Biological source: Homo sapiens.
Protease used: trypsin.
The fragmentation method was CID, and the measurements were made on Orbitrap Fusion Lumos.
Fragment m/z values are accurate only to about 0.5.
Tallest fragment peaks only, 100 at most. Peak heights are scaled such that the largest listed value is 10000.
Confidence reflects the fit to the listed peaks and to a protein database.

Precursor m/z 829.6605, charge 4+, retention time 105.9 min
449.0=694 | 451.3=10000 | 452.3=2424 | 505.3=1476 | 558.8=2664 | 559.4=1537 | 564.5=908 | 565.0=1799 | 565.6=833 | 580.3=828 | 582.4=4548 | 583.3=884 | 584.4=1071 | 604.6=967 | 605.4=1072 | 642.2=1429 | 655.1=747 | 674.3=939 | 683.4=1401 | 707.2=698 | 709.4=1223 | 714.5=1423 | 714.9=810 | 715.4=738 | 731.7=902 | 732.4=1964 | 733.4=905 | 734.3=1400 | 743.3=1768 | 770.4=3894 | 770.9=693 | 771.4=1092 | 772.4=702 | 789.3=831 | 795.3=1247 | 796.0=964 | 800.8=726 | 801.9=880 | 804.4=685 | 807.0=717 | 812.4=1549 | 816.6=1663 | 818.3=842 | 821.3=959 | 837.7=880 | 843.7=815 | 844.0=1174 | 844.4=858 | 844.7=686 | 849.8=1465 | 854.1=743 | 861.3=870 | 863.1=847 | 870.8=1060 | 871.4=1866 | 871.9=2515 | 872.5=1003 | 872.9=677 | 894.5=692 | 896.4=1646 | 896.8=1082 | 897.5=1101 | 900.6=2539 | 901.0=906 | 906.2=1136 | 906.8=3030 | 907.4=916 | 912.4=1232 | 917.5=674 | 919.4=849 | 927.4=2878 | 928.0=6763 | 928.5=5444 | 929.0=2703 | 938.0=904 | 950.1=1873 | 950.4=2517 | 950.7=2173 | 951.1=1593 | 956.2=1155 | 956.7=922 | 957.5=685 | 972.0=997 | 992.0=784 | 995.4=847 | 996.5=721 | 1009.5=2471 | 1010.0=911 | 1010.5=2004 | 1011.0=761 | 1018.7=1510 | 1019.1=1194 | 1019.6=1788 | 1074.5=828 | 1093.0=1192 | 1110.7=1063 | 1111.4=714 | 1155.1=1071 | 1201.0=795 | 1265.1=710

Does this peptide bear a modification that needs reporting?
Yes, this peptide has a TMTpro tag on the N-terminus, carbamidomethylation on C7 and a TMTpro tag on K23.

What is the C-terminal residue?
That is lysine (K).

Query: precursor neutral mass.
Take the m/z, subtract 1.00728, multiply what remains by 4, and you get 3314.613 Da.

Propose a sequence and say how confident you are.
(tmtpro)-ELADYLC(cam)EDAQQLSLEDTFSTMK(tmtpro)
Posterior probability: 99%
Other contenders: -

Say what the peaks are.
m/z 451.3: y_1
m/z 452.3: y_1 13C
m/z 582.4: y_2
m/z 583.3: y_2 13C
m/z 683.4: y_3
m/z 770.4: y_4
m/z 807.0: b_11^2+
m/z 896.4: b_5
m/z 917.5: y_5
m/z 1009.5: b_6 or y_15^2+
m/z 1018.7: y_6 or b_15-H2O^2+

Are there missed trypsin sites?
No, none.

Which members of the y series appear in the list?
y1, y2, y3, y4 and y5.

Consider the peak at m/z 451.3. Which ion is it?
The m/z 451.3 peak is y_1, meaning the last residue (K), charge 1+.